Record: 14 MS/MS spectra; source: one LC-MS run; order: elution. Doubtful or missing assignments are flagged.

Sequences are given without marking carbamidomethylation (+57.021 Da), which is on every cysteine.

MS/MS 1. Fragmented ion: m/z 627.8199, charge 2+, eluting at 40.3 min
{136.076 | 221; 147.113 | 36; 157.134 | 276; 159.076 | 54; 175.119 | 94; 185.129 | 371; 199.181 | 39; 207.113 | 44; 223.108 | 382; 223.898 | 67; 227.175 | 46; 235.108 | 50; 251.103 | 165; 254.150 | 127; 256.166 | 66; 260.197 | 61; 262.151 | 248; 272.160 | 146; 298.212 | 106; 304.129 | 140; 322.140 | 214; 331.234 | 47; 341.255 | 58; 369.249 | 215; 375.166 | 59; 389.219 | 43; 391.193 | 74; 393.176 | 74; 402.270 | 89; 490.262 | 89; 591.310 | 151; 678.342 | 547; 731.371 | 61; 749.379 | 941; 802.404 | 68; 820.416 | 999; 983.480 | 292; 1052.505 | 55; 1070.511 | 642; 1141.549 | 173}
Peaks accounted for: 136.08: imm Y | 157.13: a2 | 159.08: internal AS | 175.12: y1 | 185.13: b2 | 207.11: internal YA-CO | 223.11: internal SY-CO | 235.11: internal YA | 251.10: internal SY | 254.15: b3-H2O | 262.15: y2 | 272.16: b3 | 304.13: internal ASY-H2O | 322.14: internal ASY | 391.19: y3 | 393.18: internal ASYA | 490.26: y4 | 591.31: y5 | 678.34: y6 | 731.37: y7-H2O | 749.38: y7 | 802.40: y8-H2O | 820.42: y8 | 983.48: y9 | 1052.51: y10-H2O | 1070.51: y10 | 1141.55: y11
Putative peptide: LASYAASTVESR [99%]
Share of listed intensity explained: 88%
Measured neutral mass: 1253.625 Da

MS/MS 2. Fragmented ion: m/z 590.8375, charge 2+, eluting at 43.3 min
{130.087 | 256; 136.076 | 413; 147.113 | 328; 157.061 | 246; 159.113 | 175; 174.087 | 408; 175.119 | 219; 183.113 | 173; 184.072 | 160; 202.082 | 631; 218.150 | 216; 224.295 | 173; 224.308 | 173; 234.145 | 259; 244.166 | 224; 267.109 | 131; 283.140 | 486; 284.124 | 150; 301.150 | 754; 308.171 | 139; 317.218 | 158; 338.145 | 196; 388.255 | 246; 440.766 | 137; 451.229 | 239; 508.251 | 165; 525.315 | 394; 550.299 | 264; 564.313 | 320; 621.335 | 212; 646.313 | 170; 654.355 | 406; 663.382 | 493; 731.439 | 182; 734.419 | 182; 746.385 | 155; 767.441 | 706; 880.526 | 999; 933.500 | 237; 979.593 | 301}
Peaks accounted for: 130.09: y1-NH3 | 147.11: y1 | 174.09: a2 | 184.07: b2-H2O | 202.08: b2 | 218.15: y2 | 267.11: internal EH | 283.14: b3-H2O | 284.12: b3-NH3 | 301.15: b3 | 308.17: internal HAV | 317.22: y3 | 338.15: internal EHA | 388.26: y4 | 440.77: y8++ | 451.23: internal LEHA | 525.32: y5 | 654.36: y6 | 767.44: y7 | 880.53: y8 | 979.59: y9
Putative peptide: NSVLLEHAVAK [99%]
Share of listed intensity explained: 63%
Measured neutral mass: 1179.660 Da

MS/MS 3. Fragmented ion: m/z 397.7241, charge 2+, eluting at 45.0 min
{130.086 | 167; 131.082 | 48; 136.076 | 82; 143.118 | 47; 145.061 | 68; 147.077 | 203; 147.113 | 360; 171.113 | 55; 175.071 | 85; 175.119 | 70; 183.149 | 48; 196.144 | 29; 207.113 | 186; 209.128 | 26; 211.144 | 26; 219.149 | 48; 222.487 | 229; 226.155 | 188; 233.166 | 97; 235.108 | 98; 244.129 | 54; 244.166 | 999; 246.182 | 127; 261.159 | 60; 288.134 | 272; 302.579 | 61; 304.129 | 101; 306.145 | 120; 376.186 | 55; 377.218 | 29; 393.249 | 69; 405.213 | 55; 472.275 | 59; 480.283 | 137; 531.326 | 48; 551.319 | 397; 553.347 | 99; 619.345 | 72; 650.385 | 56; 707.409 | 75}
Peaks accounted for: 130.09: y1-NH3 | 145.06: b2 | 147.11: y1 | 244.13: b3 | 246.18: y2 | 288.13: internal ASF-H2O | 306.15: internal ASF | 393.25: y3 | 405.21: internal VASF | 480.28: y4 | 551.32: y5 | 650.39: y6 | 707.41: y7
Putative peptide: SGVASFVK [99%]
Share of listed intensity explained: 38%
Measured neutral mass: 793.434 Da

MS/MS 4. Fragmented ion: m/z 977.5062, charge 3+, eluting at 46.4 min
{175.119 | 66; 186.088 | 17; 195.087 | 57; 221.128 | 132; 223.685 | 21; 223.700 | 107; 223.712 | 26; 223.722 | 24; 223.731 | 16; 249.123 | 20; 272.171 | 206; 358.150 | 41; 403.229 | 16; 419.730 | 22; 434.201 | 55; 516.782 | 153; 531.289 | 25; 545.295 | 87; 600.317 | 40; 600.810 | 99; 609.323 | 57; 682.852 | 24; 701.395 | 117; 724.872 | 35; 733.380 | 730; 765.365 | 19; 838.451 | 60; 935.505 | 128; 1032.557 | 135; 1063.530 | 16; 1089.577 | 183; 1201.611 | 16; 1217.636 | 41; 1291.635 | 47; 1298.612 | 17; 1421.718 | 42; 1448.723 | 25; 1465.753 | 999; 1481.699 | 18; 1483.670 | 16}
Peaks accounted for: 175.12: y1 | 195.09: internal HG | 724.87: y12-NH3++ | 733.38: y12++ | 838.45: b7 | 935.51: b8 | 1421.72: y24-NH3++ | 1448.72: b13-NH3 | 1465.75: b13
Putative peptide: AIQEWPIPTNVSEVRSFHGLPSFYR [25%] or another sequence or form [75%]
Measured neutral mass: 2929.497 Da

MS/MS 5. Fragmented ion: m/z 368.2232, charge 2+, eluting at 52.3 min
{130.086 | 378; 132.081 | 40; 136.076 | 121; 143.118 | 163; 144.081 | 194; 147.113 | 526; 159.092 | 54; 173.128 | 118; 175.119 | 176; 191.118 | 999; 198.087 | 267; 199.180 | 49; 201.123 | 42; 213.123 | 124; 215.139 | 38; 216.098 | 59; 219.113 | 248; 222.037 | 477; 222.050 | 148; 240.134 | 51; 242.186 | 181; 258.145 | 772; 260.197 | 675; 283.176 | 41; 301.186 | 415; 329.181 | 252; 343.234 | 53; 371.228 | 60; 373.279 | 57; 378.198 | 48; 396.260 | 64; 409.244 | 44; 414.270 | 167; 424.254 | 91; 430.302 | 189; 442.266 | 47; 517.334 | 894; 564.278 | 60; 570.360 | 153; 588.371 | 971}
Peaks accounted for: 130.09: y1-NH3 | 147.11: y1 | 191.12: a2 | 198.09: internal ASG-H2O | 216.10: internal ASG | 219.11: b2 | 240.13: internal SGL-H2O | 242.19: y2-H2O | 258.15: internal SGL | 260.20: y2 | 329.18: internal ASGL | 371.23: internal SGLL | 373.28: y3 | 430.30: y4 | 517.33: y5 | 570.36: y6-H2O | 588.37: y6
Putative peptide: FASGLLK [99%]
Share of listed intensity explained: 71%
Measured neutral mass: 734.432 Da

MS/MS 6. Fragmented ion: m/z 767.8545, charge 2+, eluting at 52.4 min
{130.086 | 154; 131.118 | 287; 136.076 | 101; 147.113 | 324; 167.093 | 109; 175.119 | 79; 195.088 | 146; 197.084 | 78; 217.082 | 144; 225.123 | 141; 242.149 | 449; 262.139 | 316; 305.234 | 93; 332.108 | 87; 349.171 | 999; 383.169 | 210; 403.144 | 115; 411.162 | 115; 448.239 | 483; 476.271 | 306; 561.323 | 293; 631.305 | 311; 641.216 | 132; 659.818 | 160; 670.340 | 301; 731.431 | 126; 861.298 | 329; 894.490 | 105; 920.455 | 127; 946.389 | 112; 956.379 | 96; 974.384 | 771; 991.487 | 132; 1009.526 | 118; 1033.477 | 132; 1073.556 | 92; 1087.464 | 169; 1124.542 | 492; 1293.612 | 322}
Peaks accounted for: 130.09: y1-NH3 | 136.08: imm Y | 147.11: y1 | 167.09: internal GH-CO | 195.09: internal GH | 217.08: b2 | 262.14: y2 | 349.17: y3 | 383.17: a4 | 411.16: b4 | 448.24: y4 | 561.32: y5 | 631.31: y11++ | 641.22: b6 | 659.82: y12++ | 731.43: y7 | 861.30: b8 | 894.49: y8 | 946.39: a9 | 956.38: b9-H2O | 974.38: b9 | 1009.53: y9 | 1087.46: b10 | 1124.54: y10
Putative peptide: SEGHDDYGLLVSDK [99%]
Share of listed intensity explained: 70%
Measured neutral mass: 1533.694 Da

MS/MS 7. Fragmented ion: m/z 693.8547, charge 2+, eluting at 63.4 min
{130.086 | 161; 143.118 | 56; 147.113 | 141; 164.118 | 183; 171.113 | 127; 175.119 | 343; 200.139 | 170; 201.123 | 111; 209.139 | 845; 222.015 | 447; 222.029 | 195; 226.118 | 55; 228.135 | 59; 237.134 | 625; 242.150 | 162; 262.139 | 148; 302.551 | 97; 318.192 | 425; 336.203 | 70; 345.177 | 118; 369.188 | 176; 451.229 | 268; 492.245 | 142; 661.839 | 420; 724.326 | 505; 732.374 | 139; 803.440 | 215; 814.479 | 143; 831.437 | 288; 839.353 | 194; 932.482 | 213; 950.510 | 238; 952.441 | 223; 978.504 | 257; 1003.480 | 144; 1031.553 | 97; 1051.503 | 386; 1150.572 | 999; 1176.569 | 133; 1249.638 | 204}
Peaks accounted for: 175.12: y1 | 209.14: a2 | 237.13: b2 | 318.19: b3-H2O | 336.20: b3 | 451.23: y3 | 724.33: y6 | 803.44: b8-H2O | 839.35: y7 | 952.44: y8 | 1051.50: y9 | 1150.57: y10 | 1249.64: y11
Putative peptide: HVVVLDASDFER [99%]
Share of listed intensity explained: 53%
Measured neutral mass: 1385.695 Da

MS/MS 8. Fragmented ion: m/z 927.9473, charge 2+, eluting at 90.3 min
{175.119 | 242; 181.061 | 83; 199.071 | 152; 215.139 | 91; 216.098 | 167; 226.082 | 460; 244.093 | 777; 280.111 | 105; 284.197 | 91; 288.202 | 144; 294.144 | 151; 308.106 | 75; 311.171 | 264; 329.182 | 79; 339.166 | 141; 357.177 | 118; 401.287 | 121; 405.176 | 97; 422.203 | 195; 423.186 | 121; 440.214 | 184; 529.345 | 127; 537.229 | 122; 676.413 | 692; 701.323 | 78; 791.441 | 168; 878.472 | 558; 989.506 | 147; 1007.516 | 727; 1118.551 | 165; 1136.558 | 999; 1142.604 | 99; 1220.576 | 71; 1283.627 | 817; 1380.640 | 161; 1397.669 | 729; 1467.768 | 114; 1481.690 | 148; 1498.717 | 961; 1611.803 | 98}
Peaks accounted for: 175.12: y1 | 215.14: internal IT | 216.10: a2 | 226.08: b2-H2O | 244.09: b2 | 288.20: y2 | 329.18: a3 | 339.17: b3-H2O | 357.18: b3 | 401.29: y3 | 440.21: b4-H2O | 529.35: y4 | 676.41: y5 | 701.32: b6-H2O | 791.44: y6 | 878.47: y7 | 989.51: y8-H2O | 1007.52: y8 | 1118.55: y9-H2O | 1136.56: y9 | 1283.63: y10 | 1380.64: y11-NH3 | 1397.67: y11 | 1481.69: y12-NH3 | 1498.72: y12 | 1611.80: y13
Putative peptide: ENITNFEESDFQILR [99%]
Share of listed intensity explained: 84%
Measured neutral mass: 1853.880 Da

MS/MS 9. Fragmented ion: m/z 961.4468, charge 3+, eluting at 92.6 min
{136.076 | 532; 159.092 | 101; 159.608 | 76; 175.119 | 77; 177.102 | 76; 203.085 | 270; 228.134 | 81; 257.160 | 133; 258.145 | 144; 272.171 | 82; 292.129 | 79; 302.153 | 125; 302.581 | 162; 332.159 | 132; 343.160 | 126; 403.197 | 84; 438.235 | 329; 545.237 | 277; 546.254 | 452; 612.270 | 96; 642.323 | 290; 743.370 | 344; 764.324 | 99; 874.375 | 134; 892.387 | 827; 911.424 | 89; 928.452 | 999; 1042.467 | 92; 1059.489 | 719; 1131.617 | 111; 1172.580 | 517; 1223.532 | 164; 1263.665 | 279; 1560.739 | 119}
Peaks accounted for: 136.08: imm Y | 203.09: b2 | 228.13: internal VQ | 257.16: y2-H2O | 258.15: y2-NH3 | 292.13: internal YQ | 302.15: b3 | 332.16: internal YPA | 343.16: internal VQD | 438.24: y3 | 545.24: b5 | 546.25: internal PAYVD | 642.32: y5 | 743.37: y6 | 874.38: b8-H2O | 892.39: b8 | 911.42: y8-NH3 | 928.45: y8 | 1042.47: b10-H2O | 1059.49: y9 | 1172.58: y10 | 1223.53: b11 | 1560.74: y14
Putative peptide: MAVQDPSYPAYVDSSVIMGQTGFYQK [90%]
Share of listed intensity explained: 85%
Measured neutral mass: 2881.319 Da

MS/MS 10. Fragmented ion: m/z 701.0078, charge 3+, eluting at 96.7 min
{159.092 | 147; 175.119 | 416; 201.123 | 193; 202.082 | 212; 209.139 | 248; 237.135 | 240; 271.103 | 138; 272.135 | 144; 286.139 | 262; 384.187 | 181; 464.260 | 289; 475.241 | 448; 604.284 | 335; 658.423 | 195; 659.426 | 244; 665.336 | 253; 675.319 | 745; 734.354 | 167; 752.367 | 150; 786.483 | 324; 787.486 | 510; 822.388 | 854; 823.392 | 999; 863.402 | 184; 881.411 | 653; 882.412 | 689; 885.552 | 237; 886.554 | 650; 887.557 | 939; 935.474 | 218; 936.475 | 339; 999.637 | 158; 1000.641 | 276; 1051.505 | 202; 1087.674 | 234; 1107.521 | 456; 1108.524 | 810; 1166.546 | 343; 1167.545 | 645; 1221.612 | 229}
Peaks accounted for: 159.09: imm W | 175.12: y1 | 201.12: internal LS | 202.08: internal SN | 209.14: a2 | 237.14: b2 | 272.14: y2-NH3 | 286.14: internal IGD | 464.26: b5 | 475.24: y3 | 604.28: y4 | 665.34: b7 | 675.32: y5 | 734.35: b8-H2O | 752.37: b8 | 822.39: y6 | 863.40: b9-H2O | 881.41: b9 | 882.41: b9 13C | 935.47: y7 | 1107.52: y9 | 1166.55: b12
Putative peptide: HVGGLSNSEIGDIFAEWNR [99%]
Share of listed intensity explained: 51%
Measured neutral mass: 2100.002 Da

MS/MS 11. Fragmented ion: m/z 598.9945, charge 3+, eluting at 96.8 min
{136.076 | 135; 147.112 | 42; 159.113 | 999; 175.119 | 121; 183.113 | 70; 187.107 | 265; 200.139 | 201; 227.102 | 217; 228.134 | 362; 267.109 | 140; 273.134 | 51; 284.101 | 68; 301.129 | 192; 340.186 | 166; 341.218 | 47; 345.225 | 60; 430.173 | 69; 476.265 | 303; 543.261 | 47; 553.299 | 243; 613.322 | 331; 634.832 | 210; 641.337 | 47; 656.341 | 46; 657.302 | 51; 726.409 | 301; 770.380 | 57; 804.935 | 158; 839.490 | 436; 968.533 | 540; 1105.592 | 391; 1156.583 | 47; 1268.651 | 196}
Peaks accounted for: 136.08: imm Y | 159.11: a2 | 175.12: y1 | 187.11: b2 | 200.14: internal LN-CO | 228.13: internal LN | 267.11: internal HE | 273.13: internal YH-CO | 301.13: internal YH | 341.22: internal LNI | 345.23: y3 | 430.17: internal YHE | 476.27: y4 | 553.30: y9++ | 613.32: y5 | 634.83: y10++ | 726.41: y6 | 804.94: y13++ | 839.49: y7 | 968.53: y8 | 1105.59: y9 | 1268.65: y10
Putative peptide: SVLNIYHELIHMGLR [99%]
Share of listed intensity explained: 87%
Measured neutral mass: 1793.962 Da

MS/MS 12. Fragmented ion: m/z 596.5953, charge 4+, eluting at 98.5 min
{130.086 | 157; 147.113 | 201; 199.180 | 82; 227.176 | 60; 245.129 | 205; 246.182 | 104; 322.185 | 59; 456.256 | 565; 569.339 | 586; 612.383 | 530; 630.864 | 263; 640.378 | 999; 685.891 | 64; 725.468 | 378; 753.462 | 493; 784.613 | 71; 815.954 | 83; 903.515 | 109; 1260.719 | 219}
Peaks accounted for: 130.09: y1-NH3 | 147.11: y1 | 199.18: internal LL-CO | 227.18: internal LL | 245.13: internal PF | 246.18: y2 | 322.19: y6-NH3++ | 456.26: b4 | 569.34: b5 | 612.38: a6 | 630.86: y11++ | 640.38: b6 | 685.89: y12-H2O++ | 725.47: a7 | 753.46: b7 | 815.95: y14++ | 903.52: y8 | 1260.72: y11
Putative peptide: RLGELALLEQPFIKDDSVLVK [90%]
Share of listed intensity explained: 99%
Measured neutral mass: 2382.352 Da

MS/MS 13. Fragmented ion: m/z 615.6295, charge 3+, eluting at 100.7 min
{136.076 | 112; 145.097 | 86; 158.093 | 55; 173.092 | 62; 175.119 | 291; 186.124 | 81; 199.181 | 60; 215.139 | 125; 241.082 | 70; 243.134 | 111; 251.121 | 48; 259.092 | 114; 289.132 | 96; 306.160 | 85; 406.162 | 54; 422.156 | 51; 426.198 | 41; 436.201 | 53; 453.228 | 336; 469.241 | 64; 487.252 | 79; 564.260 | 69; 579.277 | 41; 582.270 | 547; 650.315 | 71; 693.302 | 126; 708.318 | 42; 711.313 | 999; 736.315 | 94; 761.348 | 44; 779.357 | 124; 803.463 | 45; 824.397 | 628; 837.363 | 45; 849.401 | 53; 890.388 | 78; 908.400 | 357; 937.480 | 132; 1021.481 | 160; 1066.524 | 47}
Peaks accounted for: 136.08: imm Y | 145.10: a2 | 158.09: y1-NH3 | 173.09: b2 | 175.12: y1 | 186.12: internal GK | 215.14: internal EL-CO | 241.08: internal EE-H2O | 243.13: internal EL | 259.09: internal EE | 289.13: y2-NH3 | 306.16: y2 | 406.16: internal EEF | 422.16: internal EYE | 436.20: y3-NH3 | 453.23: y3 | 469.24: y7++ | 487.25: b5 | 564.26: y4-H2O | 582.27: y4 | 650.32: b6 | 693.30: y5-H2O | 711.31: y5 | 761.35: b7-H2O | 779.36: b7 | 824.40: y6 | 890.39: b8-H2O | 908.40: b8 | 937.48: y7 | 1021.48: b9 | 1066.52: y8
Putative peptide: ATGKEYEELLEEFMR [99%]
Share of listed intensity explained: 92%
Measured neutral mass: 1843.867 Da

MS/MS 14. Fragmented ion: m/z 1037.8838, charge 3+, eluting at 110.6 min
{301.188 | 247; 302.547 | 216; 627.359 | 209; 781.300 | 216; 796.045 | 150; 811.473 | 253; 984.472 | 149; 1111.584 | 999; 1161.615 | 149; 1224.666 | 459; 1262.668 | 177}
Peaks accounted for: 627.36: b6 | 811.47: b8 | 1111.58: b11 | 1161.62: y10 | 1224.67: b12 | 1262.67: y11
Putative peptide: RGSQVVLAANDLPSINDVTCSELVEIIAK [60%] or another sequence or form [40%]
Measured neutral mass: 3110.630 Da

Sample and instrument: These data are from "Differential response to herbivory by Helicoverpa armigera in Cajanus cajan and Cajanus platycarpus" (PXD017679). This one is from Cajanus cajan. Sample conditions: material: leaf. Digestion enzyme: trypsin. Which instrument? Q Exactive HF.